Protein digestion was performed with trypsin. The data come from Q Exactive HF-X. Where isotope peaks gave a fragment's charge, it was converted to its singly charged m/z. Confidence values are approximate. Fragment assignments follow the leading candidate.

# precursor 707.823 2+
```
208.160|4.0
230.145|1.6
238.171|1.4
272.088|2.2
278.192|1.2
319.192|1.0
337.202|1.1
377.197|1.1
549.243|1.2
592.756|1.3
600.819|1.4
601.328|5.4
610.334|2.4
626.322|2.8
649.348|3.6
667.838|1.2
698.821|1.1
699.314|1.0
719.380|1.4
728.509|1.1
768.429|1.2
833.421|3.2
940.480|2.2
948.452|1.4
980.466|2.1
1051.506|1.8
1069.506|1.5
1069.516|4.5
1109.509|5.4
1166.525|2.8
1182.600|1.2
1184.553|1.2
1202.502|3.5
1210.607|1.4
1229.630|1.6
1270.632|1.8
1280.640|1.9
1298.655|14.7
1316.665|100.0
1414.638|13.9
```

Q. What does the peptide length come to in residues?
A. 12 residues.

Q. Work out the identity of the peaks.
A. y2+ = 208.160; y3+ = 337.202; b3+ = 377.197; b5+ = 549.243; y3-H2O+ = 319.192; y7-H3PO4+ = 768.429; y9-H3PO4+ = 940.480; y10-H3PO4+ = 1069.516; y11-H3PO4++ = 601.328; b2-H2O+ = 230.145; b9-H3PO4+ = 980.466; b10-H3PO4+ = 1109.509; b11-H3PO4+ = 1166.525; parent-H2O++ = 698.821; parent-NH3++ = 699.314; parent+ = 1414.638

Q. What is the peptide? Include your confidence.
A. DK[Label:2H(4)]EGDR[Label:13C(6)]AS[Phospho]EEGK[Label:2H(4)]
P(correct): 99%
Other candidates: none found

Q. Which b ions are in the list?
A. b3 and b5.

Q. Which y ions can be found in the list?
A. y2 and y3.